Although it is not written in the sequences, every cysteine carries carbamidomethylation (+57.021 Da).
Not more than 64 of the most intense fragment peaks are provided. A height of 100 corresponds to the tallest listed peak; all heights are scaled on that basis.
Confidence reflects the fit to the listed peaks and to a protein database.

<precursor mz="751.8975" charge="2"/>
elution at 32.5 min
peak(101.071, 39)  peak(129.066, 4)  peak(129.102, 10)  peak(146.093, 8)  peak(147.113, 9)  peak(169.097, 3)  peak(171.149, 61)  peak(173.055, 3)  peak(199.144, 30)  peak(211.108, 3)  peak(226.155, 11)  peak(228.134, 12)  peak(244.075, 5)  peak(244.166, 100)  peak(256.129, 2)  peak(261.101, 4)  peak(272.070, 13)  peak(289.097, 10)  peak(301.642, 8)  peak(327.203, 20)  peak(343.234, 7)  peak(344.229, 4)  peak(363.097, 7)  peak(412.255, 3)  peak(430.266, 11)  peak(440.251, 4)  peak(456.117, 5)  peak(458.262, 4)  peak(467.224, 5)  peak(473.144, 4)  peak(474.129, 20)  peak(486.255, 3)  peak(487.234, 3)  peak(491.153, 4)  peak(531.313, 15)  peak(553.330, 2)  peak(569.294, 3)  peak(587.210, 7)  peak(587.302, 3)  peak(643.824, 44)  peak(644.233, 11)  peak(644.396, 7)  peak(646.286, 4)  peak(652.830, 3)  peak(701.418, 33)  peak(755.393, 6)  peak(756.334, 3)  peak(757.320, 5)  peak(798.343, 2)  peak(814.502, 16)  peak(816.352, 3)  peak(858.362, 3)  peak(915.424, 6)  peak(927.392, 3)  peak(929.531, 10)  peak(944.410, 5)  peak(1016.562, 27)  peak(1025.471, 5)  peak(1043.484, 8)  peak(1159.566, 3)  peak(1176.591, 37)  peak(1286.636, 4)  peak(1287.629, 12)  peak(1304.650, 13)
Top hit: VVQCSDLGLTSVPK (99%)
Modified residues: only the fixed ones | Elemental formula: C64H111N17O22S | Explained intensity: 76% | Protein's organism: Xenopus laevis | Neutral mass: 1501.780 Da
Peaks accounted for: y1+ (147.113) | y2+ (244.166) | y3+ (343.234) | y4+ (430.266) | y5+ (531.313) | y6+ (644.396) | y7+ (701.418) | y8+ (814.502) | y9+ (929.531) | y10+ (1016.562) | y11+ (1176.591) | y12+ (1304.650) | y12++ (652.830) | b2+ (199.144) | b3+ (327.203) | b4+ (487.234) | y1-H2O+ (129.102) | y2-H2O+ (226.155) | y4-H2O+ (412.255) | y11-NH3+ (1159.566) | y12-H2O+ (1286.636) | y12-NH3+ (1287.629) | y12-H2O++ (643.824) | a2+ (171.149) | int. VQ (228.134) | int. QC-CO (261.101) | int. QC (289.097) | int. CSD (363.097) | int. QCSD (491.153) | immonium Q (101.071)

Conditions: Organism(s): Xenopus laevis. Sample details: material: calvaria bone (frontoparietal); time: stage NF60 (metamorphic tadpole). The sample was digested using trypsin. Mass spectrometer: Q Exactive HF-X. Fragmentation method: HCD.